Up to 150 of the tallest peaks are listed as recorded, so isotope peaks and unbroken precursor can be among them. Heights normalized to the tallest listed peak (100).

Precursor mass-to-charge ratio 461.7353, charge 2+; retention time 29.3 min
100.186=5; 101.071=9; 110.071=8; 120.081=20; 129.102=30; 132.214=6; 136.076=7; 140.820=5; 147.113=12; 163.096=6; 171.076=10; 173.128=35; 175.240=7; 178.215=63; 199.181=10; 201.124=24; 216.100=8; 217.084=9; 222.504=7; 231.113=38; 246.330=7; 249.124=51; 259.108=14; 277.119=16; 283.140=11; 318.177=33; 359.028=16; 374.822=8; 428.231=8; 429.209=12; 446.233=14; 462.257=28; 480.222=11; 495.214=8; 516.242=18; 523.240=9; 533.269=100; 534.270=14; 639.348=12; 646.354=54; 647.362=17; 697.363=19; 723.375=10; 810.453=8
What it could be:
1. EFLSQGNK (prob. 99%)
Modifications: none
Elemental formula: C40H63N11O14
Mass error: +0.5 ppm
Matched intensity: 59%
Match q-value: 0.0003
Protein match: complement subcomponent C1r (C1R, A0A1D5QCT0)
Location: 178-185
Interpreted peaks:
y(1)	147.11
y(3)	318.18
y(4)	446.23
y(5)	533.27
y(6)	646.35
b(2)	277.12
y(1)-H2O	129.10
y(4)-NH3	429.21
y(5)-NH3	516.24
b(2)-H2O	259.11
a(2)	249.12
int(LS-CO)	173.13
int(LS)	201.12
int(SQ)	216.10
imm. Q	101.07
imm. F	120.08
y(5) 13C	534.27
y(6) 13C	647.36

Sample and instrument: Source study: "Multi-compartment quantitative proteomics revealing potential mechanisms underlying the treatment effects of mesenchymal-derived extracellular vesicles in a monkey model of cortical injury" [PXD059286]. The material is from Macaca mulatta. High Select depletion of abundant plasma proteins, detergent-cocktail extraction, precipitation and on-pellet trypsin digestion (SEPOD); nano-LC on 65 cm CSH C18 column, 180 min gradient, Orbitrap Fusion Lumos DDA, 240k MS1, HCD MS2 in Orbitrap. Sample conditions: material: depleted plasma; health: cortical injury of primary motor cortex; time: 14 days after injury (before second infusion). The proteins had been digested by trypsin. Acquisition details: instrument Orbitrap Fusion Lumos, fragmentation HCD.